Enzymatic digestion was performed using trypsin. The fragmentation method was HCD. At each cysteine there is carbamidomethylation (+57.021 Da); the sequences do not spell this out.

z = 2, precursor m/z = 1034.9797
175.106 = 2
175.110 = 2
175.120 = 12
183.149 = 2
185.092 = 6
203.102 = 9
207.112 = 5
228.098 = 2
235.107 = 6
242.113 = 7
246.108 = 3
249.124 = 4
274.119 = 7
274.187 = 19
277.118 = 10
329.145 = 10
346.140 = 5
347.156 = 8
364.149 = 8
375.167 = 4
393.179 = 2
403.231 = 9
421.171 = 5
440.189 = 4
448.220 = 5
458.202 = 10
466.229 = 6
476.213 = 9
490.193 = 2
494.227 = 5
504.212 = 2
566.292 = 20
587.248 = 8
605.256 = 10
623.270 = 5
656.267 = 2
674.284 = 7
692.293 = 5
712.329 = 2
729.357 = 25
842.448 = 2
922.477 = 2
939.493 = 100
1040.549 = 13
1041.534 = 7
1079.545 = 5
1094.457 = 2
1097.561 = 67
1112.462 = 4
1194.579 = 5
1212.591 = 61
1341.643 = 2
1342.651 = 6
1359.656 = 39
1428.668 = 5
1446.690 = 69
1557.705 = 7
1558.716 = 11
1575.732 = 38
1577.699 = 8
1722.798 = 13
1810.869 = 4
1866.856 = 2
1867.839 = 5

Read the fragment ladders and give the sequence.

The precursor, m/z 1034.9797 with charge state 2+, has neutral mass 2067.945 Da.

y series | from C-terminus | start H2O + H+ (19.018):
y1 175.120: +156.102 = R
y2 274.187: +99.067 = V
y3 403.231: +129.044 = E
y4 566.292: +163.061 = Y
y5 729.357: +163.065 = Y
y6 842.448: +113.091 = L/I
y7 939.493: +97.045 = P
y8 1040.549: +101.056 = T
y9 1097.561: +57.012 = G
y10 1212.591: +115.030 = D
y11 1359.656: +147.065 = F
y12 1446.690: +87.034 = S
y13 1575.732: +129.042 = E
y14 1722.798: +147.066 = F
y16 1866.856: +144.058 = a gap consistent with G + S
From the last y ion up to MH+: 202.10 = a gap consistent with A + M, or T + T

b ions in order from the N-terminus, measured from a proton (1.007):
b2 203.102: +202.095 = a gap consistent with A + M, or T + T
b4 347.156: +144.054 = a gap consistent with G + S
b5 494.227: +147.071 = F
b6 623.270: +129.043 = E

Reading, N- to C-terminus: {202.095}{144.054}FESFDGTPLYYEVR (unresolved stretches are given as masses). L stands for leucine or isoleucine, which have the same mass.

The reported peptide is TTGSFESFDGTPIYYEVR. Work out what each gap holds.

- TT: calculated 202.095, observed 202.095
- GS: calculated 144.053, observed 144.054
The peptide's calculated mass is 2067.943 Da.

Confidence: 99%
Assignments:
m/z 175.106: a2+
m/z 175.120: y1+
m/z 185.092: b2-H2O+
m/z 203.102: b2+
m/z 207.112: int. SF-CO
m/z 228.098: int. TGS-H2O
m/z 235.107: int. SF
m/z 242.113: b3-H2O+
m/z 246.108: int. TGS
m/z 249.124: int. FE-CO
m/z 274.187: y2+
m/z 277.118: int. FE
m/z 329.145: b4-H2O+
m/z 346.140: int. SFE-H2O
m/z 347.156: b4+
m/z 364.149: int. SFE
m/z 393.179: int. TGSF
m/z 403.231: y3+
m/z 421.171: int. GSFE
m/z 466.229: a5+
m/z 476.213: b5-H2O+
m/z 494.227: b5+
m/z 566.292: y4+
m/z 605.256: b6-H2O+
m/z 623.270: b6+
m/z 692.293: b7-H2O+
m/z 712.329: y5-NH3+
m/z 729.357: y5+
m/z 842.448: y6+
m/z 922.477: y7-NH3+
m/z 939.493: y7+
m/z 1040.549: y8+
m/z 1079.545: y9-H2O+
m/z 1097.561: y9+
m/z 1112.462: b11-H2O+
m/z 1194.579: y10-H2O+
m/z 1212.591: y10+
m/z 1341.643: y11-H2O+
m/z 1359.656: y11+
m/z 1428.668: y12-H2O+
m/z 1446.690: y12+
m/z 1558.716: y13-NH3+
m/z 1575.732: y13+
m/z 1722.798: y14+
m/z 1866.856: y16+